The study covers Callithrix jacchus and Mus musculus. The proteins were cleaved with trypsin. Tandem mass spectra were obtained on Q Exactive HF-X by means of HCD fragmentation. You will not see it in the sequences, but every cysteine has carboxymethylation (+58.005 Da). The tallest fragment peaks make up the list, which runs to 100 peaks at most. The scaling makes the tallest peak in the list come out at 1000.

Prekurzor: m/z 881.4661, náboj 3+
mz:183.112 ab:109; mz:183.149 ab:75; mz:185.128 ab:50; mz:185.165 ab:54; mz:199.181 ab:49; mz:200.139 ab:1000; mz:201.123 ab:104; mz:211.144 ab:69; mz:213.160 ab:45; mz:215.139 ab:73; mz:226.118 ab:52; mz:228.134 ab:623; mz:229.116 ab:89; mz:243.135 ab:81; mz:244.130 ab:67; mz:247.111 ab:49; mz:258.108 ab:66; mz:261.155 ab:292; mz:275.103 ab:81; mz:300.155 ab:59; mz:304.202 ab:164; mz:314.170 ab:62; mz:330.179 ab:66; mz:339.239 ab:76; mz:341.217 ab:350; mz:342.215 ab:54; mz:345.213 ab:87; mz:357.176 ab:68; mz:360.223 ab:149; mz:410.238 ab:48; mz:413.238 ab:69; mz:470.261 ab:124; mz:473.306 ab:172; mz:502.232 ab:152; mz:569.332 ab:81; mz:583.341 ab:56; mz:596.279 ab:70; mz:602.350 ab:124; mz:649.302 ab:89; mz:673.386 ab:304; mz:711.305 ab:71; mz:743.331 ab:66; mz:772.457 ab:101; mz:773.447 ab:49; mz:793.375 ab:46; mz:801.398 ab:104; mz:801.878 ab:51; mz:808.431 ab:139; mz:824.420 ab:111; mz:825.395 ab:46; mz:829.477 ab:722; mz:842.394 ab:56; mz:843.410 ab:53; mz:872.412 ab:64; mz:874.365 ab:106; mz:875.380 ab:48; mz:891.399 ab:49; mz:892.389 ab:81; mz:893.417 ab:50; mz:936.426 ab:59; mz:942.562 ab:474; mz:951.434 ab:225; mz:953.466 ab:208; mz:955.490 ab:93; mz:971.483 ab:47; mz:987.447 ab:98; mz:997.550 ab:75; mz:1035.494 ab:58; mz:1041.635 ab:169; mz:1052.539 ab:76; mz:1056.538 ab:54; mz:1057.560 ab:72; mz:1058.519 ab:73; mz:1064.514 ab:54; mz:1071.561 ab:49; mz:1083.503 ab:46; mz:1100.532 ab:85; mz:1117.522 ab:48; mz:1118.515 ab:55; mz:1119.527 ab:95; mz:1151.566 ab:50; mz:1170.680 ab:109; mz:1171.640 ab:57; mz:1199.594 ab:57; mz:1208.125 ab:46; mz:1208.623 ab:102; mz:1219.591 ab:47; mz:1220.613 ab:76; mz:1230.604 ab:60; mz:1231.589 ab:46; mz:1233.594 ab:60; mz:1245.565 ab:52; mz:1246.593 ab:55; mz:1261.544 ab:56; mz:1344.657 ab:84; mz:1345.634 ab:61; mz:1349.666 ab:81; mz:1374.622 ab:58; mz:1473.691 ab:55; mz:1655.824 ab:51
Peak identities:
261.155 y2
360.223 y3
473.306 y4
602.350 y5
673.386 y6
772.457 y7
829.477 y8
942.562 y9
1041.635 y10
1170.680 y11
997.550 y18 2+
1208.125 y21 2+
228.134 b2
341.217 b3
502.232 b4
649.302 b5
1230.604 b10
1344.657 b11
244.130 y2-NH3
342.215 y3-H2O
842.394 b14-NH3 2+
200.139 a2
183.149 internal PI-CO
185.165 internal VI-CO
201.123 internal EV-CO
211.144 internal PI
213.160 internal VI
215.139 internal EL-CO
229.116 internal EV
243.135 internal EL
247.111 internal LC-CO
258.108 internal QE
275.103 internal LC
300.155 internal VAE
314.170 internal AEL
339.239 internal PIK
357.176 internal QEV
413.238 internal VAEL
470.261 internal QEVI
1208.623 y21 2+ isotope
Best hit: NILCFPIKNENQEVIGVAELVNK - secure, 99%
Mods: only the fixed ones | Elemental formula: C117H192N30O37S | Bonds covered: 16 of 22 | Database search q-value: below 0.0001